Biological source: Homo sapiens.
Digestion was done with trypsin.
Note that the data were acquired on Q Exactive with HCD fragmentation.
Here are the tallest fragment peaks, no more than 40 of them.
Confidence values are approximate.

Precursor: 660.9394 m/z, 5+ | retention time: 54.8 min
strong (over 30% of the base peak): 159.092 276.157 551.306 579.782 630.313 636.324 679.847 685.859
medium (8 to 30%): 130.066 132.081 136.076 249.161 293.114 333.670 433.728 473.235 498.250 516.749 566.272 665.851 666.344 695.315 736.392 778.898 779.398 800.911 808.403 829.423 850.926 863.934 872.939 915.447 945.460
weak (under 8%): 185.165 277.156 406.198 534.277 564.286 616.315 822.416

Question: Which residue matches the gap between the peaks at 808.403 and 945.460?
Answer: Observed difference: 137.057. Matching residue: histidine (H). Residue mass: 137.059.

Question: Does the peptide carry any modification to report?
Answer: Yes, list deamidation on N4 and deamidation on N23.

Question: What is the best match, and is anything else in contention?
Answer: FRFN(+0.98)EIHSLNVLEGSWVLYELSN(+0.98)YRGR [high]

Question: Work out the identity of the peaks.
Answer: Y immonium = 136.076; W immonium = 159.092; int(LY-CO) = 249.161; y(4)²⁺ = 276.157; int(LY) = 277.156; int(YE) = 293.114; y(5)²⁺ = 333.670; int(LYE) = 406.198; y(7)²⁺ = 433.728; b(7)²⁺ = 473.235; y(8)²⁺ = 498.250; b(8)²⁺ = 516.749; b(13)³⁺ = 534.277; y(4) = 551.306; b(9)-H2O²⁺ = 564.286; b(4) = 566.272; y(9)²⁺ = 579.782; b(10)²⁺ = 630.313; y(10)²⁺ = 636.324; b(11)²⁺ = 679.847; y(11)²⁺ = 685.859; b(5) = 695.315; b(12)²⁺ = 736.392; y(12)²⁺ = 778.898; y(12)²⁺ isotope = 779.398; b(13)²⁺ = 800.911; b(6) = 808.403; y(13)²⁺ = 822.416; b(14)²⁺ = 829.423; y(14)²⁺ = 850.926; b(15)-H2O²⁺ = 863.934; b(15)²⁺ = 872.939; y(15)²⁺ = 915.447; b(7) = 945.460

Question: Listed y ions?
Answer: y4, y5, y7, y8, y9, y10, y11, y12, y13, y14 and y15.